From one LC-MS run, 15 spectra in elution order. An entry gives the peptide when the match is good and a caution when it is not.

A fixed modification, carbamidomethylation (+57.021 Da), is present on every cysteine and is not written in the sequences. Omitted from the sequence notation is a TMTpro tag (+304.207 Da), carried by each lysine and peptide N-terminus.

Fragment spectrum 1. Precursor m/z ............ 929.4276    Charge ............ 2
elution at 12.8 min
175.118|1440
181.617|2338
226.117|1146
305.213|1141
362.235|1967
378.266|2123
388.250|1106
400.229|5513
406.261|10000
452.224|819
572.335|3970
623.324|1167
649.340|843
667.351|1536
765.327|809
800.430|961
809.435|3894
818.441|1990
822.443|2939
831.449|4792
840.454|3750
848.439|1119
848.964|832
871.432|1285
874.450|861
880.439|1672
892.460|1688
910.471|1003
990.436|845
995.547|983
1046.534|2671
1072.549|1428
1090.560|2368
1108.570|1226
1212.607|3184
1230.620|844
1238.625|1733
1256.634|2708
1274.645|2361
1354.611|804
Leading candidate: TPS(+79.97)PTPQPTS(+79.97)PQR (0.90)
Mass error: +0.6 ppm
Fragment annotation:
- 175.12: y(1)
- 226.12: int. PQ
- 305.21: cleaved tag
- 378.27: a(1)
- 400.23: y(3)
- 406.26: b(1)
- 572.34: b(3)-98
- 667.35: y(6)-98
- 765.33: y(6)
- 880.44: p-98(2+)
- 892.46: y(8)-98
- 990.44: y(8)
- 995.55: b(7)-98
- 1090.56: y(10)-98
- 1354.61: y(12)-98

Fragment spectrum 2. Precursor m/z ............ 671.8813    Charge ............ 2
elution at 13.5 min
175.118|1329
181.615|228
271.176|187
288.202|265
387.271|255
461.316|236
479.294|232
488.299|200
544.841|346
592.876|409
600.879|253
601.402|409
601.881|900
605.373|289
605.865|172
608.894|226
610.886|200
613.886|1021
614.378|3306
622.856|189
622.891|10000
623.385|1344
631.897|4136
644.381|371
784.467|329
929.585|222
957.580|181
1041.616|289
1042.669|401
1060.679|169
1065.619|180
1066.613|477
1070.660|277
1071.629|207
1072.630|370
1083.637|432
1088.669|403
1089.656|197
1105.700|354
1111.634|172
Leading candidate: RNS(+79.97)TIVLR (0.98)
Mass error: +1.9 ppm
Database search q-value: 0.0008
Fragment annotation:
- 175.12: y(1)
- 271.18: y(2)-17
- 288.20: y(2)
- 387.27: y(3)
- 461.32: b(1)
- 479.29: b(6)-98(2+)
- 601.40: y(5)
- 622.89: p-98(2+)
- 644.38: b(3)-98
- 784.47: y(7)-98
- 957.58: b(6)-98
- 1070.66: b(7)-98

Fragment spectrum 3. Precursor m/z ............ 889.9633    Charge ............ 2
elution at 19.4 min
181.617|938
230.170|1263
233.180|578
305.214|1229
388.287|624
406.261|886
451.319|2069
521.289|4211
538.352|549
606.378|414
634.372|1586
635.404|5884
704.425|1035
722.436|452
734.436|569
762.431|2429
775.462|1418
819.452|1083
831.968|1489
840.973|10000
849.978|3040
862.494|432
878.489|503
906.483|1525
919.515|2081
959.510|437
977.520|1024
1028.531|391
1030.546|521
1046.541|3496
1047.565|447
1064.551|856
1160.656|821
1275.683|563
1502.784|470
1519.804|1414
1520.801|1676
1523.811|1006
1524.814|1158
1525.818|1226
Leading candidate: TDLQGSAS(+79.97)PSK (0.99)
Mass error: +0.7 ppm
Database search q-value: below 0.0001
Fragment annotation:
- 305.21: cleaved tag
- 406.26: b(1)
- 451.32: y(1)
- 521.29: b(2)
- 538.35: y(2)
- 606.38: a(3)
- 634.37: b(3)
- 635.40: y(3)
- 704.43: y(4)-98
- 734.44: a(4)
- 762.43: b(4)
- 775.46: y(5)-98
- 819.45: b(5)
- 840.97: p-98(2+)
- 862.49: y(6)-98
- 878.49: a(6)
- 906.48: b(6)
- 919.52: y(7)-98
- 959.51: b(7)-18
- 977.52: b(7)
- 1046.54: b(8)-98
- 1047.57: y(8)-98
- 1160.66: y(9)-98
- 1275.68: y(10)-98

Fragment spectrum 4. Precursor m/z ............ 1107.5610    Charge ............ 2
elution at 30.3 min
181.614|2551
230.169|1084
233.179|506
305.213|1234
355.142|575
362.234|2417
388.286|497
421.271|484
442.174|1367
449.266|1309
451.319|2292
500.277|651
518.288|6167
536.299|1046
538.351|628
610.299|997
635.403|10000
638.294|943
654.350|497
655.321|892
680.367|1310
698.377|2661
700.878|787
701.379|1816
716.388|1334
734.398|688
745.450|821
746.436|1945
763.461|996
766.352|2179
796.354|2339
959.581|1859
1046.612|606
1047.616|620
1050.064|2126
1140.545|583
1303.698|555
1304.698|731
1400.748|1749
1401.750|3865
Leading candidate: GSS(+79.97)PTPPCSPVQPSK (0.50); GSSPT(+79.97)PPCSPVQPSK (0.50)
Localization is not certain.
Fragment annotation for the leading candidate:
- 305.21: cleaved tag
- 355.14: int. PPC
- 362.23: b(1)
- 421.27: a(2)
- 442.17: int. PPCS
- 449.27: b(2)
- 451.32: y(1)
- 518.29: b(3)-98
- 538.35: y(2)
- 635.40: y(3)
- 638.29: int. PPCSPV
- 700.88: y(10)(2+)
- 716.39: b(5)-98
- 745.45: y(4)-18
- 746.44: y(4)-17
- 763.46: y(4)
- 796.35: b(5)-18
- 959.58: y(6)
- 1046.61: y(7)
- 1047.62: y(7)+i
- 1303.70: y(9)
- 1304.70: y(9)+i
- 1400.75: y(10)

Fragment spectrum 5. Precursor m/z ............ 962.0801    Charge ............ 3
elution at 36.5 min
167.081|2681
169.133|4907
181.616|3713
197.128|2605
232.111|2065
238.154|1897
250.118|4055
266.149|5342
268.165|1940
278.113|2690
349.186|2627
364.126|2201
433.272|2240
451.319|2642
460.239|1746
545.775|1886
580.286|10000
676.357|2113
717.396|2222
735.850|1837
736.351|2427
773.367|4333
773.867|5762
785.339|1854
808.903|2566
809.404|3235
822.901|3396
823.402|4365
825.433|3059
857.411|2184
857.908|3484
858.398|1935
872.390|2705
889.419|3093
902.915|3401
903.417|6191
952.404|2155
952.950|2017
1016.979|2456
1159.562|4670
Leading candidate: QGADREES(+79.97)PMTGVCVQQS(+79.97)PVASS (0.85); another sequence or form (0.15)
Mass error: +1.5 ppm
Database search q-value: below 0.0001
Fragment annotation:
- 268.17: int. PVA
- 364.13: int. S(+79.97)PV
- 433.27: b(1)
- 460.24: y(5)
- 545.78: b(7)(2+)
- 580.29: b(8)-98(2+)
- 676.36: b(4)
- 773.37: b(12)-98(2+)
- 773.87: b(12)-98(2+)+i
- 785.34: b(11)-17(2+)
- 822.90: b(13)-98(2+)
- 823.40: b(13)-98(2+)+i
- 902.92: b(14)-98(2+)
- 903.42: b(14)-98(2+)+i
- 1159.56: b(8)-98

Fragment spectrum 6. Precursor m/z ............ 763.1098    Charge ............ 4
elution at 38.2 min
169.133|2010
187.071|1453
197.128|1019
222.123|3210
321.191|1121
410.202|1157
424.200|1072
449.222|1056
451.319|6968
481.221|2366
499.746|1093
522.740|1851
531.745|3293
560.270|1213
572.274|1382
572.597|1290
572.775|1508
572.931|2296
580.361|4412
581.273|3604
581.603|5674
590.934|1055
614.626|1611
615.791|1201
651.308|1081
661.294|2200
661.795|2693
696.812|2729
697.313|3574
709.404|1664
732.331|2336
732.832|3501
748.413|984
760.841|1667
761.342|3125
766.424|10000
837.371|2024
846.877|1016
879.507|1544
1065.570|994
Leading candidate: EM(+15.99)EHNTVCAAGTS(+79.97)PVGEIGEEK (0.90); EM(+15.99)EHNTVCAAGT(+79.97)SPVGEIGEEK (0.10)
Localization is not certain.
Mass error: +1.1 ppm
Fragment annotation for the leading candidate:
- 169.13: int. PV-28
- 187.07: int. GE
- 197.13: int. PV
- 424.20: b(4)(2+)
- 451.32: y(1)
- 481.22: b(5)(2+)
- 522.74: b(6)-18(2+)
- 531.75: b(6)(2+)
- 572.27: b(7)-18(2+)
- 572.78: b(7)-18(2+)+i
- 580.36: y(2)
- 581.27: b(7)(2+)
- 661.29: b(8)(2+)
- 661.80: b(8)(2+)+i
- 696.81: b(9)(2+)
- 697.31: b(9)(2+)+i
- 709.40: y(3)
- 732.33: b(10)(2+)
- 732.83: b(10)(2+)+i
- 748.41: y(4)-18
- 760.84: b(11)(2+)
- 766.42: y(4)
- 879.51: y(5)
- 1065.57: y(7)

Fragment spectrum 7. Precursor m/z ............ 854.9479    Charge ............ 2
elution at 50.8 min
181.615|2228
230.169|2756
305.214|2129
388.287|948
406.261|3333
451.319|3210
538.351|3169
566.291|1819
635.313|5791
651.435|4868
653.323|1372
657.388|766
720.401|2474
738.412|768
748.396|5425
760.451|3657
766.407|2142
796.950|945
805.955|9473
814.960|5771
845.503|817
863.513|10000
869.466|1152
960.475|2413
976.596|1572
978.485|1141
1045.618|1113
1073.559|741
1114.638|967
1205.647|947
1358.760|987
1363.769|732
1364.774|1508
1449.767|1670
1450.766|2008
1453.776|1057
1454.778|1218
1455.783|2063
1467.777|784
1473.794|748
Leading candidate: TCS(+79.97)LPDLSK (0.99)
Mass error: +2.9 ppm
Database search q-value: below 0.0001
Fragment annotation:
- 305.21: cleaved tag
- 406.26: b(1)
- 451.32: y(1)
- 538.35: y(2)
- 566.29: b(2)
- 635.31: b(3)-98
- 651.44: y(3)
- 748.40: b(4)-98
- 805.96: p-98(2+)
- 845.50: y(5)-18
- 863.51: y(5)
- 960.48: b(6)-98
- 976.60: y(6)
- 1045.62: y(7)-98
- 1073.56: b(7)-98
- 1205.65: y(8)-98

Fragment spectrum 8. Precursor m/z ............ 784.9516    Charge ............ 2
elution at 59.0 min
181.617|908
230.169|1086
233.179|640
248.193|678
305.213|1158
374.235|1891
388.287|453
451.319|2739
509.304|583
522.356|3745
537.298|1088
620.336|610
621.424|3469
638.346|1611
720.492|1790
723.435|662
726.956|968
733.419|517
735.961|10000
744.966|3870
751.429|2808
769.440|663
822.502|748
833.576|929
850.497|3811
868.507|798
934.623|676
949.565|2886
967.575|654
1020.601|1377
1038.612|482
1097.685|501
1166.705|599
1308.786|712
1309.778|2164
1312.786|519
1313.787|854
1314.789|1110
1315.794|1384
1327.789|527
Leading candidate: S(+79.97)YTLVVAK (0.99)
Mass error: +0.9 ppm
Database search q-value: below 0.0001
Fragment annotation:
- 305.21: cleaved tag
- 451.32: y(1)
- 522.36: y(2)
- 537.30: b(2)-98
- 621.42: y(3)
- 638.35: b(3)-98
- 720.49: y(4)
- 735.96: p-98(2+)
- 751.43: b(4)-98
- 833.58: y(5)
- 850.50: b(5)-98
- 934.62: y(6)
- 949.57: b(6)-98
- 1020.60: b(7)-98
- 1097.69: y(7)

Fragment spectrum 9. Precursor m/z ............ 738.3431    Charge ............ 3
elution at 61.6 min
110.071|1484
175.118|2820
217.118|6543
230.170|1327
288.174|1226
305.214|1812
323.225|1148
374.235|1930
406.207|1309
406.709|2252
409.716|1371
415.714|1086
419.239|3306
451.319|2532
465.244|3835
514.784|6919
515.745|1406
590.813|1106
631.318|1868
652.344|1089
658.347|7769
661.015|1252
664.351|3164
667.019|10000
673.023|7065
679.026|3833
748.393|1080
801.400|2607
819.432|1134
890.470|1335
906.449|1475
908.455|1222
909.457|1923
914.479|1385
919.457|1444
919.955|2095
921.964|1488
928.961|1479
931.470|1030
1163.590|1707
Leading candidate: S(+79.97)WSTATS(+79.97)PLGGERPFR (0.65); SWS(+79.97)TATS(+79.97)PLGGERPFR (0.10); S(+79.97)WSTAT(+79.97)SPLGGERPFR (0.05); another sequence or form (0.20)
Localization is not certain.
Fragment annotation for the leading candidate:
- 175.12: y(1)
- 288.17: y(4)(2+)
- 305.21: cleaved tag
- 409.72: y(7)(2+)
- 419.24: y(3)
- 514.78: y(9)(2+)
- 748.39: b(4)-98
- 801.40: y(7)-17
- 819.43: b(5)-98
- 914.48: y(8)-17

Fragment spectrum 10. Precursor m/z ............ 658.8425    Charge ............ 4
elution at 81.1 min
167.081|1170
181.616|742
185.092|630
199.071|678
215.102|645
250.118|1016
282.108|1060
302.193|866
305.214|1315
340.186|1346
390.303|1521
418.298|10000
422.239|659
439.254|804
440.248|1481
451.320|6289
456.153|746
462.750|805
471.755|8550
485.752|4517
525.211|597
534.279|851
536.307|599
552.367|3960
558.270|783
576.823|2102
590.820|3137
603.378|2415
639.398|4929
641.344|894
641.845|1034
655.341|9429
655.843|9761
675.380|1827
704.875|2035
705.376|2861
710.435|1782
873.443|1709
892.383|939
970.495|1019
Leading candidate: IPCES(+79.97)PPLEVVDTTASTK (0.90)
Mass error: +1.7 ppm
Fragment annotation:
- 305.21: cleaved tag
- 340.19: int. PLE
- 390.30: a(1)
- 418.30: b(1)
- 439.25: int. PLEV
- 451.32: y(1)
- 536.31: int. PPLEV
- 552.37: y(2)
- 639.40: y(3)
- 675.38: b(3)
- 710.44: y(4)
- 873.44: b(5)-98
- 970.50: b(6)-98

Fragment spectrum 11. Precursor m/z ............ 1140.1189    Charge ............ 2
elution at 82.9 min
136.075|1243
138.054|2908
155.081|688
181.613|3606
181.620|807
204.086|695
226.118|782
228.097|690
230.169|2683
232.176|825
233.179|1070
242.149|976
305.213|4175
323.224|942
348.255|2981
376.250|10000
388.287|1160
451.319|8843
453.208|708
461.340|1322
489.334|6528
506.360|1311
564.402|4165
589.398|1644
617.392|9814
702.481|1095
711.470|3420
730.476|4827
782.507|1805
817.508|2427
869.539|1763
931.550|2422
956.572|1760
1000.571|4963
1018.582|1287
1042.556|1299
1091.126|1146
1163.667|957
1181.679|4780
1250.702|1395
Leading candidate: ALQLSNS(+79.97)PGASSAFLK (0.98)
Mass error: +0.6 ppm
Fragment annotation:
- 155.08: int. PG
- 226.12: int. PGA
- 242.15: int. LQ
- 305.21: cleaved tag
- 348.26: a(1)
- 376.25: b(1)
- 451.32: y(1)
- 461.34: a(2)
- 489.33: b(2)
- 564.40: y(2)
- 589.40: a(3)
- 617.39: b(3)
- 702.48: a(4)
- 711.47: y(3)
- 730.48: b(4)
- 782.51: y(4)
- 817.51: b(5)
- 869.54: y(5)
- 931.55: b(6)
- 956.57: y(6)
- 1000.57: b(7)-98
- 1091.13: p-98(2+)
- 1163.67: y(9)-18
- 1181.68: y(9)
- 1250.70: y(10)-98

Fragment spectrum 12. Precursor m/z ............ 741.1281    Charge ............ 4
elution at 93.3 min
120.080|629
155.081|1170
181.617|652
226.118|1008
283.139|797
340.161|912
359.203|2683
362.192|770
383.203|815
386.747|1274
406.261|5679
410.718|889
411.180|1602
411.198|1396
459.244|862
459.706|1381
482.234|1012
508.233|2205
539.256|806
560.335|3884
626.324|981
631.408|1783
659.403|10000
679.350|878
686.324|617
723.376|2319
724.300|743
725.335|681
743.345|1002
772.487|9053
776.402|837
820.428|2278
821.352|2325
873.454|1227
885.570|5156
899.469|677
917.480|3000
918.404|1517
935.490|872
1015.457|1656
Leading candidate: TPGVLLPGAGGAAGFGMTSPPPPTS(+79.97)PSR (0.80); TPGVLLPGAGGAAGFGMTSPPPPT(+79.97)SPSR (0.05)
Localization is not certain.
Fragment annotation for the leading candidate:
- 120.08: F immonium
- 155.08: int. PG
- 226.12: int. PGA
- 283.14: int. PGAG
- 340.16: int. PGAGG
- 359.20: y(3)
- 362.19: y(7)-98(2+)
- 406.26: b(1)
- 410.72: y(8)-98(2+)
- 411.18: y(7)(2+)
- 411.20: int. PGAGGA
- 459.24: y(9)-98(2+)
- 459.71: y(8)(2+)
- 508.23: y(9)(2+)
- 560.34: b(3)
- 626.32: y(6)-98
- 631.41: a(4)
- 659.40: b(4)
- 723.38: y(7)-98
- 724.30: y(6)
- 772.49: b(5)
- 820.43: y(8)-98
- 821.35: y(7)
- 885.57: b(6)
- 917.48: y(9)-98
- 918.40: y(8)
- 1015.46: y(9)

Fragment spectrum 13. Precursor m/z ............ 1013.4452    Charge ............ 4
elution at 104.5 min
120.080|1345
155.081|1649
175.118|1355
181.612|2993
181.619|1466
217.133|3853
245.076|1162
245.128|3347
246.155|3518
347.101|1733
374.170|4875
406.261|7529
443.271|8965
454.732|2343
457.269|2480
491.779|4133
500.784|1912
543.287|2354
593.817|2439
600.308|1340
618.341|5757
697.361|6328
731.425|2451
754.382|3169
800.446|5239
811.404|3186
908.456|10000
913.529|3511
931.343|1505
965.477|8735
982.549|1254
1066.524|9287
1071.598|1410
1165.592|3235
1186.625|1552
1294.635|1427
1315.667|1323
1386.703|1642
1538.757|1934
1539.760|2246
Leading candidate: TPDLS(+79.97)LSADEAGLS(+79.97)DTECADPFEVTGPGGPGPAEAR (0.65); TPDLS(+79.97)LSADEAGLSDT(+79.97)ECADPFEVTGPGGPGPAEAR (0.35)
Localization is not certain.
Fragment annotation for the leading candidate:
- 120.08: F immonium
- 155.08: int. GP
- 175.12: y(1)
- 217.13: int. PF-28
- 245.08: int. DE
- 245.13: int. PF
- 246.16: y(2)
- 347.10: int. CAD
- 374.17: int. PFE
- 406.26: b(1)
- 454.73: y(10)(2+)
- 543.29: y(5)
- 600.31: y(6)
- 618.34: b(3)
- 697.36: y(7)
- 731.43: b(4)
- 754.38: y(8)
- 800.45: b(5)-98
- 811.40: y(9)
- 908.46: y(10)
- 913.53: b(6)-98
- 965.48: y(11)
- 1066.52: y(12)
- 1071.60: b(8)-98
- 1165.59: y(13)
- 1186.63: b(9)-98
- 1294.64: y(14)
- 1315.67: b(10)-98
- 1386.70: b(11)-98
- 1538.76: y(16)
- 1539.76: y(16)+i

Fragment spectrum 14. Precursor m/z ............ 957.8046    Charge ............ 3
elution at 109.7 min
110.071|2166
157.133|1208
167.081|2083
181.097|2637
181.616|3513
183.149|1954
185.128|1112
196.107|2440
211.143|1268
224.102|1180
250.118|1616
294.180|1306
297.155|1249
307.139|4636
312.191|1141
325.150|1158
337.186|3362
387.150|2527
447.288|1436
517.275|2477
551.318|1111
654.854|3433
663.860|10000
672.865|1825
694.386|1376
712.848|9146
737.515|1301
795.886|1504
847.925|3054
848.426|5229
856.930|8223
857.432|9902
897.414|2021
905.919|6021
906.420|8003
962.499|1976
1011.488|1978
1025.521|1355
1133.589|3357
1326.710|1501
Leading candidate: KSS(+79.97)SSSGDPSSDPLGS(+79.97)PTLLAL (0.25); KS(+79.97)SSSSGDPSSDPLGS(+79.97)PTLLAL (0.15); another sequence or form (0.60)
Localization is not certain.
Fragment annotation for the leading candidate:
- 185.13: y(2)-18
- 294.18: int. PTL-18
- 312.19: int. PTL
- 387.15: int. DPSS
- 447.29: b(3)-98(2+)
- 663.86: b(8)-98(2+)
- 712.85: b(8)(2+)
- 737.52: b(1)
- 795.89: b(10)-18(2+)
- 856.93: b(12)-98(2+)
- 857.43: b(12)-98(2+)+i
- 897.41: b(12)-17(2+)
- 905.92: b(12)(2+)
- 906.42: b(12)(2+)+i
- 1326.71: b(8)-98

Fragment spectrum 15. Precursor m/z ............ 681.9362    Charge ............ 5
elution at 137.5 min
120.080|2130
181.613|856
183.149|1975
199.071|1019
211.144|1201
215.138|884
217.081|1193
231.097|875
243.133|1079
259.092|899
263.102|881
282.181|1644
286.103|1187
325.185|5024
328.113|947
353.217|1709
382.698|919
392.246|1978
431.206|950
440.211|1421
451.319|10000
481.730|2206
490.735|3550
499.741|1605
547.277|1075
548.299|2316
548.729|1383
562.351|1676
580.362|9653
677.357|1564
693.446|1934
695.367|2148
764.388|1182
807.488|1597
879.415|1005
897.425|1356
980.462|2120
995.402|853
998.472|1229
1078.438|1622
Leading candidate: SSS(+79.97)FSDTLEESSPIAAIFDTENLEK (0.40); SS(+79.97)SFSDTLEESSPIAAIFDTENLEK (0.40); SSSFS(+79.97)DTLEESSPIAAIFDTENLEK (0.10)
Localization is not certain.
Fragment annotation for the leading candidate:
- 120.08: F immonium
- 183.15: int. PI-28
- 199.07: int. DT-18
- 211.14: int. PI
- 215.14: int. TL
- 217.08: int. DT
- 231.10: int. TE
- 243.13: int. LE
- 259.09: int. EE
- 263.10: int. FD
- 282.18: int. PIA
- 353.22: int. PIAA
- 392.25: b(1)
- 451.32: y(1)
- 548.30: b(3)-98
- 562.35: y(2)-18
- 580.36: y(2)
- 693.45: y(3)
- 695.37: b(4)-98
- 807.49: y(4)
- 897.43: b(6)-98
- 995.40: b(6)
- 998.47: b(7)-98
- 1078.44: b(7)-18

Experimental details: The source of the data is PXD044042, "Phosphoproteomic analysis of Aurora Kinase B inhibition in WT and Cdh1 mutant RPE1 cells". Sample species: Homo sapiens. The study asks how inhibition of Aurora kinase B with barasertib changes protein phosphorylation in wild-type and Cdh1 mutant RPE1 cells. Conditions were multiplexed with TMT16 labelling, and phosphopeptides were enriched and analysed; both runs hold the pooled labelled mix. Experimental condition: strain: RPE1; material: cells; tmt mix: wild type and Cdh1 mutant, barasertib and untreated. The proteins underwent trypsin digestion. How were the spectra acquired? On Orbitrap Eclipse, using HCD.